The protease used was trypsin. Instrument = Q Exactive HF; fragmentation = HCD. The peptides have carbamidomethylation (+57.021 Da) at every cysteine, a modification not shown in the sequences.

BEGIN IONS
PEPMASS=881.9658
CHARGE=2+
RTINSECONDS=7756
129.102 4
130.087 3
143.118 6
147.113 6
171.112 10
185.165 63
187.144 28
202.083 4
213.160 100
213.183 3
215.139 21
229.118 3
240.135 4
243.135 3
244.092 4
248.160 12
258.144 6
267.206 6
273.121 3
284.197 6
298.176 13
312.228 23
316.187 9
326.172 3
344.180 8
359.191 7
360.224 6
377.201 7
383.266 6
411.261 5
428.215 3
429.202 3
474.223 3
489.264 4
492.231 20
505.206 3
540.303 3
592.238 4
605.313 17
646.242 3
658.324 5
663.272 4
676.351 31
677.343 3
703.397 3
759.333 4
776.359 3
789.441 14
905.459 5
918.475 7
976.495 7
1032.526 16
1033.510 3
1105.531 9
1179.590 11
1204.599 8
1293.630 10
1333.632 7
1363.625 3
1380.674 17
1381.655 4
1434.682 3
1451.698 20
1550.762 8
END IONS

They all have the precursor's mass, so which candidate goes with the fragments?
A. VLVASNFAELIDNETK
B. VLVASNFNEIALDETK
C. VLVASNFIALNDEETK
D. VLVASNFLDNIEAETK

Answer: B, VLVASNFNEIALDETK.

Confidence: secure, 99%
Annotated peaks: b2 213.160; a2 185.165; y6 676.351; b3 312.228; y13 1451.698; y4 492.231; y12 1380.674; y5 605.313; y9 1032.526; y7 789.441; y2 248.160; y10 1179.590; int VA 171.112; y11 1293.630; y14 1550.762; y3 377.201; y8 918.475; y3-18 359.191; int VA-28 143.118; b4 383.266; int LVA 284.197; int VAS 258.144; y1 147.113; y1-18 129.102; int VAS-18 240.135; int SN 202.083; int NE 244.092; int NEIA 428.215; int ASN 273.121; int LD 229.118; y13-17 1434.682; int NFNE 505.206; y1-17 130.087; int EI 243.135; y4-18 474.223; y12-17 1363.625
Further peaks fit a co-eluting peptide: TITLEVEASDTIENVK, 2+, precursor 881.46. Ions: b2 215.139; b3 316.187; y3 360.224; y4 489.264; y6 703.397; y8 905.459; y9 976.495; y10 1105.531; y11 1204.599